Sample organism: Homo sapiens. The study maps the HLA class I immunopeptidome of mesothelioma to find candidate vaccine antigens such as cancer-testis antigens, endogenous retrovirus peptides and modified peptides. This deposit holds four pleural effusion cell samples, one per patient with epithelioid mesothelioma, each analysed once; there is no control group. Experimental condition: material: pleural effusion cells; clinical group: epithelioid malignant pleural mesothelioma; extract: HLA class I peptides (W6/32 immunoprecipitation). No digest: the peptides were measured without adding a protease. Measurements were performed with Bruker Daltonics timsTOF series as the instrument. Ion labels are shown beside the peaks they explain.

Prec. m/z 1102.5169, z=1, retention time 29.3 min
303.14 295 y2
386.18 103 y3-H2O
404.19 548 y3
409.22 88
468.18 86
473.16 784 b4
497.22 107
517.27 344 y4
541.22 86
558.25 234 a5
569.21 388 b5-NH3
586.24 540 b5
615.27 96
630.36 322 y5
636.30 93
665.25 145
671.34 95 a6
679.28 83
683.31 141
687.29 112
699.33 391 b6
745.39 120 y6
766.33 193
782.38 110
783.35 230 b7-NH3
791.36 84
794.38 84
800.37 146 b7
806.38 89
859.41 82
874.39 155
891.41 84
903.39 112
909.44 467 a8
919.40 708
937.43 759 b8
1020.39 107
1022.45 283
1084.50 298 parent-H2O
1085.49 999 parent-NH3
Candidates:
- NENDIITHF	secure, 99%
Modified residues: none; Error: +0.5 ppm; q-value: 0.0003; Protein: Mediator of RNA polymerase II transcription subunit 23 (MED23, Q9ULK4); Neutral mass: 1101.510 Da; Order not fixed by the main ion series: N1-N3